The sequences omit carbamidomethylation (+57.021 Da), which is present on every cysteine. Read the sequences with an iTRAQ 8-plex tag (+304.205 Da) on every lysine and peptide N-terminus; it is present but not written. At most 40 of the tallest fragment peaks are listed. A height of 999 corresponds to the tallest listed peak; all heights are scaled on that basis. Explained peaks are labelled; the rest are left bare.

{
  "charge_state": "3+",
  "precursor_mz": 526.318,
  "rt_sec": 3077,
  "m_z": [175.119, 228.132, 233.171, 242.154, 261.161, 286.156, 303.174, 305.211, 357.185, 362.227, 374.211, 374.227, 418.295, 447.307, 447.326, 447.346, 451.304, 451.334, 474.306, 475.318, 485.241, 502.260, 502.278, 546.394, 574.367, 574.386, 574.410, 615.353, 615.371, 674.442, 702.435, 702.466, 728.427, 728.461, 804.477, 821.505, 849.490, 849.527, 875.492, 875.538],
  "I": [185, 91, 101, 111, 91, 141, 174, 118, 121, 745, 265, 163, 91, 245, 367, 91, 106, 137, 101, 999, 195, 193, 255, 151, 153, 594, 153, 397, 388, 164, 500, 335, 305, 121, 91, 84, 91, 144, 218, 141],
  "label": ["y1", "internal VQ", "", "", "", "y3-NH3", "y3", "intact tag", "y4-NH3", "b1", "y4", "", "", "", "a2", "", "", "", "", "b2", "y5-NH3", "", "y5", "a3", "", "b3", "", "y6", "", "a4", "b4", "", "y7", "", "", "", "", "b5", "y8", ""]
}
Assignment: GLVQFLLQAGAR
Certainty: 99%
Other possibilities: none found
Modified residues: only the fixed ones
Molecular formula: C65[13C]7H121N20[15N]O18
Calculated monoisotopic mass: 1575.9404 Da
Explained intensity: 67%
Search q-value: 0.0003
From protein: NFKB inhibitor epsilon (NFKBIE, A0ABI7Y281)
Stretches of unproven order: G10-A11

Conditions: Source organism: Felis catus. Sample details: time: 7 days post-infection. Peptides were generated by digestion with trypsin. Mass spectrometer used: TripleTOF 5600.